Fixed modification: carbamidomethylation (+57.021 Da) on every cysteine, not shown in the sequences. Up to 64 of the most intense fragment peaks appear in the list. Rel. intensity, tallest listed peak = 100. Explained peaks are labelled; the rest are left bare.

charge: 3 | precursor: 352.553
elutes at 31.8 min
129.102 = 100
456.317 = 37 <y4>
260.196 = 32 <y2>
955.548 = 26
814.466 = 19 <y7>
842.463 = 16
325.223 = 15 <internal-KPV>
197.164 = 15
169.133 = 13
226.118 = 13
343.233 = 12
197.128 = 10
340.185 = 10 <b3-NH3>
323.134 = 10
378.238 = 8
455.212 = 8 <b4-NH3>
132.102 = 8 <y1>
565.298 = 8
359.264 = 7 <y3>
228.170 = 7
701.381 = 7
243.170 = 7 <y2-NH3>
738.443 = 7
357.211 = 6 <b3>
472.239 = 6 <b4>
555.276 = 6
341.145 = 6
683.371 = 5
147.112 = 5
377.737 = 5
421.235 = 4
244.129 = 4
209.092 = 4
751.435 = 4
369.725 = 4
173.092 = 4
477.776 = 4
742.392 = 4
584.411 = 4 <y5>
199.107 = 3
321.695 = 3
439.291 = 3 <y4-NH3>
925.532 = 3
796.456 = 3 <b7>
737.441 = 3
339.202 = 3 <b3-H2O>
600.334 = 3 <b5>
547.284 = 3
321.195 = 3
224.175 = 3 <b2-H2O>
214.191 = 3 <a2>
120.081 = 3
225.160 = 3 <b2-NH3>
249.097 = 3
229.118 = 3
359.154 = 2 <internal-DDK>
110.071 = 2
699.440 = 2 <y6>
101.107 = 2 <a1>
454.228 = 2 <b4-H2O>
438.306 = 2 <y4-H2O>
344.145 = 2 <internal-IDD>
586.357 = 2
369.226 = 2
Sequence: KIDDKPVKI
How sure: 99%
Intensity explained: 36% | Bonds covered: 7 of 8 | From protein: Signal peptidase complex subunit 2 (SPCS2, Q15005)

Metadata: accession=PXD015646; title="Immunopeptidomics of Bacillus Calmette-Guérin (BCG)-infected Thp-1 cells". The study looks for mycobacterial peptides presented by HLA molecules on THP-1 macrophages infected with BCG, to find new tuberculosis vaccine antigens. HLA class I (W6/32) peptides were eluted from infected cells under several conditions (live or heat-killed BCG, with or without IFN-gamma plus anti-IL10, harvested at 1 or 7 days). Each sample was split into two HPLC fraction pools. Recorded for this sample: organism: Homo sapiens infected with Mycobacterium bovis BCG; strain: THP-1; material: macrophage-like cells (PMA-differentiated); treatment: infection with BCG-GFP; extract: HLA class I-bound peptides (W6/32 immunoprecipitation); fraction: pooled even HPLC fractions. Proteolytic digestion was not part of the sample preparation. What were the spectra measured on? Orbitrap Fusion Lumos.